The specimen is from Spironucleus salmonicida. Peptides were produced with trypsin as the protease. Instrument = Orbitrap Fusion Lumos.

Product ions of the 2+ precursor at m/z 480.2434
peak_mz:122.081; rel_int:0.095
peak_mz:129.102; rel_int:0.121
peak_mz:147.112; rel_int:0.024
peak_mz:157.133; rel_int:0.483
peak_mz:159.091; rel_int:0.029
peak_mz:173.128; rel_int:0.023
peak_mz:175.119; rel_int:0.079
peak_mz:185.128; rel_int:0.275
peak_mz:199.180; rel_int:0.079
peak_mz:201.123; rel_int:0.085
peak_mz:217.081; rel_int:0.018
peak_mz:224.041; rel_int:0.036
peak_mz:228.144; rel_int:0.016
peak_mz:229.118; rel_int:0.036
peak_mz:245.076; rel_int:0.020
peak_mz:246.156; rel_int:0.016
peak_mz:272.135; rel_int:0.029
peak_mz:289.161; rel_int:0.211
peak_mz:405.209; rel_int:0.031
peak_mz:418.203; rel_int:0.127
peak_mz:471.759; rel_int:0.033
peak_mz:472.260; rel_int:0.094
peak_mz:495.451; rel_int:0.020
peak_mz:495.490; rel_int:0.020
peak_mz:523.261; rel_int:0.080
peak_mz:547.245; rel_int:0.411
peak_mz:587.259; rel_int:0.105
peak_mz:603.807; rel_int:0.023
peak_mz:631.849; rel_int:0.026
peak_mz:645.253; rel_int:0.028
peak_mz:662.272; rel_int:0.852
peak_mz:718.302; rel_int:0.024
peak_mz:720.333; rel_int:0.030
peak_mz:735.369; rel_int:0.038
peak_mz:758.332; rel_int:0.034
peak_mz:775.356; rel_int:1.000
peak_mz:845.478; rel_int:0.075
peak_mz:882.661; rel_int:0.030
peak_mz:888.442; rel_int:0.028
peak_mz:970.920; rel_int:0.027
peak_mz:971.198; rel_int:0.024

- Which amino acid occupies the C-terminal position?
  Arginine (R).

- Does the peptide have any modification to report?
  Nope.

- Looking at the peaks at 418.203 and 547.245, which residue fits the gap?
  It works out to 129.042, which fits glutamate (E) (residue mass 129.043).

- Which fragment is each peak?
  175.119,y1
289.161,y2
418.203,y3
547.245,y4
662.272,y5
775.356,y6
888.442,y7
185.128,b2
272.135,y2-NH3
758.332,y6-NH3
157.133,a2
201.123,internal LD-CO
217.081,internal DE-CO
229.118,internal LD
245.076,internal DE

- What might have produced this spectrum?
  {"ALLDEENR": 0.99}

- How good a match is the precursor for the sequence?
  The calculated m/z comes out at 480.2433, for an error of +0.3 ppm.